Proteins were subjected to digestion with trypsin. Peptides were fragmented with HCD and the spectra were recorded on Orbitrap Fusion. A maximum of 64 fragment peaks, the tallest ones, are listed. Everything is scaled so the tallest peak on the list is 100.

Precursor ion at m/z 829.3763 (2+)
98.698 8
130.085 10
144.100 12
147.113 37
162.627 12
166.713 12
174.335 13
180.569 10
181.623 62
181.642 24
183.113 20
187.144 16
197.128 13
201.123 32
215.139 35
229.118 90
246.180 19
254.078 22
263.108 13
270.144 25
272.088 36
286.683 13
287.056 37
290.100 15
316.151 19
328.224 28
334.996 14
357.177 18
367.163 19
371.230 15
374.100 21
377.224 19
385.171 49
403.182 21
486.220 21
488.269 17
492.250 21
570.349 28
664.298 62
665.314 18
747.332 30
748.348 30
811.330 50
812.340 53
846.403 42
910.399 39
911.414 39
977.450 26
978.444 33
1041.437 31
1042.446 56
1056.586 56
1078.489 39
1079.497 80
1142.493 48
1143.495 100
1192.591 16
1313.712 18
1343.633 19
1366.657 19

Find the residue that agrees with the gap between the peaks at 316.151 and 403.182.
Taking the difference yields 87.031, in agreement with serine (S), residue mass 87.032.

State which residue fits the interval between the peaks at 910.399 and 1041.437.
A gap of 131.038 fits methionine (M), residue mass 131.040.

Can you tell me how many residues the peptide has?
A total of 15 residues.

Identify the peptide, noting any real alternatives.
IDSSLTMVM[Oxidation]GDDMVK
ID confidence: 0.99

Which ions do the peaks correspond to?
147.113 y1 +K
246.180 y2 +V
377.224 y3 +M
492.250 y4 +D
664.298 y6 +GD
811.330 y7 +M[Oxidation]
910.399 y8 +V
1041.437 y9 +M
1142.493 y10 +T
229.118 b2 +ID
316.151 b3 +S
403.182 b4 +S
748.348 b7 +LTM
130.085 y1-NH3
747.332 y7-CH4SO
846.403 y8-CH4SO
1078.489 y10-CH4SO
385.171 b4-H2O
201.123 a2
272.088 int DSS-H2O
290.100 int DSS